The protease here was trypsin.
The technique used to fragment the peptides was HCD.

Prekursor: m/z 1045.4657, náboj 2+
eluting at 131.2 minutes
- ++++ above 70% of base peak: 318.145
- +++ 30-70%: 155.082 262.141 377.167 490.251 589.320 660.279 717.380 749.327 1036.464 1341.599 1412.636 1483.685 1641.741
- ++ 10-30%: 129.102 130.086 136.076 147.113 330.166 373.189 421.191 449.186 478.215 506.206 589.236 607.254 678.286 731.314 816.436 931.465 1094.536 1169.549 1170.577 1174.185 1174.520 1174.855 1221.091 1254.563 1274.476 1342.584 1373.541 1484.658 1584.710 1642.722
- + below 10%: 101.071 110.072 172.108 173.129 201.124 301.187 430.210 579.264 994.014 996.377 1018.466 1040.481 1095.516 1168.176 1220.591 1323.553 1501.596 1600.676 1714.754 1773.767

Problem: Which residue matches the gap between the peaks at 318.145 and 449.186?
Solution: The match is methionine (M): gap 131.041, residue mass 131.040.

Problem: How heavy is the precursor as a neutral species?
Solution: With 1.00728 as the proton mass, (m/z − 1.00728) × 2 = 2088.917 Da.

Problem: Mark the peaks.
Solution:
147.113	y1 +K
262.141	y2 +D
377.167	y3 +D
490.251	y4 +I
589.320	y5 +V
717.380	y6 +Q
816.436	y7 +V
931.465	y8 +D
1094.536	y9 +Y
1254.563	y10 +C[+57.0215]
1341.599	y11 +S
1412.636	y12 +A
1483.685	y13 +A
1584.710	y14 +T
1641.741	y15 +G
155.082	b2 +PG
318.145	b3 +Y
449.186	b4 +M
506.206	b5 +G
607.254	b6 +T
678.286	b7 +A
749.327	b8 +A
996.377	b10 +SC[+57.0215]
1274.476	b12 +YD
1373.541	b13 +V
1501.596	b14 +Q
1600.676	b15 +V
129.102	y1-H2O
130.086	y1-NH3
589.236	b6-H2O
660.279	b7-H2O
731.314	b8-H2O
421.191	a4
478.215	a5
1036.464	precursor-H2O^2
101.071	immonium Q
136.076	immonium Y

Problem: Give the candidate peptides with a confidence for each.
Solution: PGYMGTAASC[+57.0215]YDVQVIDDK [firm]

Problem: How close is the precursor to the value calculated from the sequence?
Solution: Theory gives m/z 1045.4639; the error is then +1.7 ppm.

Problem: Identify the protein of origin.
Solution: Acyl-coenzyme A synthetase ACSM2B, mitochondrial (ACSM2B, Q68CK6), residues 380 to 398.

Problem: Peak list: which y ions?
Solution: y1, y2, y3, y4, y5, y6, y7, y8, y9, y10, y11, y12, y13, y14 and y15.